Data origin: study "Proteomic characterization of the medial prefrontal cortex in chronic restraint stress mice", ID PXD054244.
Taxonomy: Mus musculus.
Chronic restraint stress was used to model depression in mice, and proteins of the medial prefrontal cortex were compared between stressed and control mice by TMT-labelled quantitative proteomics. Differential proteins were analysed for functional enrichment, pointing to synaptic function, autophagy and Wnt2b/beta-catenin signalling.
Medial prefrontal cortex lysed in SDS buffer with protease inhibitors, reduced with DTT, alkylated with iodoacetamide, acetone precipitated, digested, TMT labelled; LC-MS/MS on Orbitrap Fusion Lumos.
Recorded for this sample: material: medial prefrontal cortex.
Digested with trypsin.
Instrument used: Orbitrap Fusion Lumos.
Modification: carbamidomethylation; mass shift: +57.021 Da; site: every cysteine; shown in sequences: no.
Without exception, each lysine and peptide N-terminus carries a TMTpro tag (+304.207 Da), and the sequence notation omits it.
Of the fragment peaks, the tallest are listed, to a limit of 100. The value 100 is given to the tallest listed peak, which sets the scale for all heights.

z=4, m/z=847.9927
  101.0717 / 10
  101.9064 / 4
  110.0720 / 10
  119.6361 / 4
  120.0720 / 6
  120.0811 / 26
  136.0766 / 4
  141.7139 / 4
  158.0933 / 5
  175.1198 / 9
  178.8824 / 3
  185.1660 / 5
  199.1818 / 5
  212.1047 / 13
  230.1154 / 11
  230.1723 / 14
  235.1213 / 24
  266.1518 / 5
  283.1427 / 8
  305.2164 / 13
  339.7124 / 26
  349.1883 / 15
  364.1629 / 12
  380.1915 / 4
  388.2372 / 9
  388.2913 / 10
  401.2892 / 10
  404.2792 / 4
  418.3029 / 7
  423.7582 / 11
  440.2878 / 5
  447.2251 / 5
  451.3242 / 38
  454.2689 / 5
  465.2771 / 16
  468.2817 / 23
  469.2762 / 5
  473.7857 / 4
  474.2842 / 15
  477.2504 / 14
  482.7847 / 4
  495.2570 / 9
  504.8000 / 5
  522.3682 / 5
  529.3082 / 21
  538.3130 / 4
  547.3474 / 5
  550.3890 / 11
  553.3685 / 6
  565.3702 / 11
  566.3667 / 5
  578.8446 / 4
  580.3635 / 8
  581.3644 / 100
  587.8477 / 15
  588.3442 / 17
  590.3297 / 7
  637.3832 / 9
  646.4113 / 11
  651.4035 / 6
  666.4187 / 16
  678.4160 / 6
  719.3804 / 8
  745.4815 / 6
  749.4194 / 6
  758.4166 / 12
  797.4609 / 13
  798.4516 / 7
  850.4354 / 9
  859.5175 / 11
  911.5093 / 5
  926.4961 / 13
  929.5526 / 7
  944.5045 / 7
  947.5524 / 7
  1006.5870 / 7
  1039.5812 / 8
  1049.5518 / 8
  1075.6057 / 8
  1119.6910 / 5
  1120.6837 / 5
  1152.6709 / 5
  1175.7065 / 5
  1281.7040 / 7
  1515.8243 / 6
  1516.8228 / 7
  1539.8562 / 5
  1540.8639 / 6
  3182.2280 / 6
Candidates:
1) YLPPATQVVLVSATLPH(+15.99)EILEMTNK (65%)
2) YLPPATQVVLVSATLP(+15.99)HEILEMTNK (25%)
Source protein: Eukaryotic initiation factor 4A-III (Eif4a3l1, E9PV04)
Protein's organism: Mus musculus
Measured neutral mass: 3387.942 Da
Peaks accounted for for the first candidate: {"451.3242": "y1", "565.3702": "y2", "666.4187": "y3", "797.4609": "y4", "926.4961": "y5", "1039.5812": "y6", "1152.6709": "y7", "1281.7040": "y8", "468.2817": "b1", "581.3644": "b2", "678.4160": "b3", "947.5524": "b6", "1075.6057": "b7", "929.5526": "b6-H2O", "440.2878": "a1", "553.3685": "a2", "266.1518": "internal PPA", "495.2570": "internal PPATQ", "101.0717": "Q immonium", "110.0720": "H immonium", "136.0766": "Y immonium", "305.2164": "cleaved tag"}